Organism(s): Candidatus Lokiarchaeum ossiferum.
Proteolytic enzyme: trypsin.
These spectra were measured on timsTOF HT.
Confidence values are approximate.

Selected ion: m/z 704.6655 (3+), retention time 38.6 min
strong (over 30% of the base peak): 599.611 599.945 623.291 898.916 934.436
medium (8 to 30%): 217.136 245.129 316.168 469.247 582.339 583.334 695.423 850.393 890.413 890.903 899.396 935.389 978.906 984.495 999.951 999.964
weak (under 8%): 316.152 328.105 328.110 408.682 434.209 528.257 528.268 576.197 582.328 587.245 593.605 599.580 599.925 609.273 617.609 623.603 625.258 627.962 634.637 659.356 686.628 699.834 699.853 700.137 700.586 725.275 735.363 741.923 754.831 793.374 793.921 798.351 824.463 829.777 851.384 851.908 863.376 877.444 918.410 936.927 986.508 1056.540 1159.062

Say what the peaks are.
217.136 (a2), 245.129 (b2), 316.168 (b3), 469.247 (y4), 528.257 (b5), 528.268 (y9²⁺), 582.339 (y5), 599.611 (y16³⁺), 599.945 (y16³⁺ iso1), 623.291 (y17³⁺), 625.258 (b6-H2O), 695.423 (y6), 699.853 (y12²⁺), 735.363 (y13²⁺), 824.463 (y7), 850.393 (y15²⁺), 890.413 (y16-NH3²⁺), 890.903 (b16²⁺), 898.916 (y16²⁺), 934.436 (y17²⁺), 984.495 (y8), 999.951 (y18²⁺)

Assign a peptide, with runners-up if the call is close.
IMAPDDATQNAC[Carbamidomethyl]EIIHQGK, 99%